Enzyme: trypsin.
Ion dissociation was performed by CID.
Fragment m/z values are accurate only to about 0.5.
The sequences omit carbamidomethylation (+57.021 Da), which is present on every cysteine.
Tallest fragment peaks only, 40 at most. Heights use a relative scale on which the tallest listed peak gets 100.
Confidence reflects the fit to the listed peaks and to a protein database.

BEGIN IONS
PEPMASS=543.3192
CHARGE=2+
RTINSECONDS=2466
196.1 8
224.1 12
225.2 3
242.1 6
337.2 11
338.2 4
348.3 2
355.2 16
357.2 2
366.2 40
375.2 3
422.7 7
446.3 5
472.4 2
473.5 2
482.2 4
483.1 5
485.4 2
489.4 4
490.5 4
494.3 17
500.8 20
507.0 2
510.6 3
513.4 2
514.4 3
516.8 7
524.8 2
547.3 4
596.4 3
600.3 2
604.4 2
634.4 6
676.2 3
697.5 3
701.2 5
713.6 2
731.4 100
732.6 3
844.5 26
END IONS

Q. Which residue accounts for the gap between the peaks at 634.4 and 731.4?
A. A gap of 97.0 fits proline (P), residue mass 97.1.

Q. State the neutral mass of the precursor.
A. 1084.624 Da, where the mass equals 2 times (m/z − 1.00728).

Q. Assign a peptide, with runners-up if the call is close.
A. QLLPSTATVR
Assignment confidence: 99%

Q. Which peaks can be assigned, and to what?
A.
y3	375.2
y4	446.3
y5	547.3
y6	634.4
y7	731.4
y7++	366.2
y8	844.5
b2	242.1
b3	355.2
b2-H2O	224.1
b3-H2O	337.2
y7 13C	732.6

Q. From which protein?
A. Protein bassoon (Bsn, O88737, Mus musculus), residues 2184 to 2193; the same sequence is also encoded elsewhere (other genes: 1).

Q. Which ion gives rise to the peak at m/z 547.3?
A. m/z 547.3 is due to y5, that is, the last 5 residues (TATVR), charge 1+.